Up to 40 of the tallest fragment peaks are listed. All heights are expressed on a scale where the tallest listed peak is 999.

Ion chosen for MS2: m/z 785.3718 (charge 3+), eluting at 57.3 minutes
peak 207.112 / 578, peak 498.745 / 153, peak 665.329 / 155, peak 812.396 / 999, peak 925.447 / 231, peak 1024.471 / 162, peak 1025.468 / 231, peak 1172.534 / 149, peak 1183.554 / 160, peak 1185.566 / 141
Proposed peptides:
1. AYDGQFKDVFEEIFQNEFK (60%)
What each peak is: [(207.112, "a2"), (665.329, "y5"), (812.396, "y6"), (1024.471, "b9"), (1183.554, "y9")]

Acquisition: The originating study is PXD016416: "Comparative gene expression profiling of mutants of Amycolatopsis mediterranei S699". Taxonomy: Amycolatopsis mediterranei S699. The sample: material: cells. enzyme=trypsin. Acquisition was done on Q Exactive.